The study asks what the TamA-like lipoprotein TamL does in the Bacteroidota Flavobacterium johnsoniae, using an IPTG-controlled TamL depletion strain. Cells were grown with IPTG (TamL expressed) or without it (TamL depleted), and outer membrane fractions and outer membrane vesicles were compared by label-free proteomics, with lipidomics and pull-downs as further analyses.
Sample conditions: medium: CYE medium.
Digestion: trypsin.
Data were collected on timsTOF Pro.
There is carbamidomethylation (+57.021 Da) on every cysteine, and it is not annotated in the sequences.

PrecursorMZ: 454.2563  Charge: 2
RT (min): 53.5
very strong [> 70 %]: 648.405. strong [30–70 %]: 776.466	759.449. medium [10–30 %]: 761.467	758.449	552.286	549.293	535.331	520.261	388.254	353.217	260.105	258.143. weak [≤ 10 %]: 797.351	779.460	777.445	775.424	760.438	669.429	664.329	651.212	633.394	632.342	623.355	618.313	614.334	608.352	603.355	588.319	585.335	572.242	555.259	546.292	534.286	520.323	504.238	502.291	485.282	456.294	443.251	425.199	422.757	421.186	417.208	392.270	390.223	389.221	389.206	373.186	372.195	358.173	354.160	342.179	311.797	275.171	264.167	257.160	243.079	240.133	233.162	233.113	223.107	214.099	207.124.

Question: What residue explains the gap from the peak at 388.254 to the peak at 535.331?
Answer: The separation is 147.077, consistent with phenylalanine (F) at residue mass 147.068.

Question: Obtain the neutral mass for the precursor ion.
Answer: Using (m/z − 1.00728) × 2, the mass is 906.498 Da.

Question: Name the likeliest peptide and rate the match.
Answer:
#1 MQLFLQK: 99%

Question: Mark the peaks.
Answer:
b_2-NH3: 243.08
y_2-H2O: 257.16
y_2-NH3: 258.14
b_2: 260.11
y_2: 275.17
b_3: 373.19
y_3: 388.25
b_4: 520.26
y_4: 535.33
y_5: 648.41
y_6-NH3: 759.45
y_6: 776.47

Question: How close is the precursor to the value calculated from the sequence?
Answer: Referenced to the computed m/z of 454.2571, the error is -1.8 ppm.

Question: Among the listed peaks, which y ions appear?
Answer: y2, y3, y4, y5 and y6.

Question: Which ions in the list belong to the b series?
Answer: b2, b3 and b4.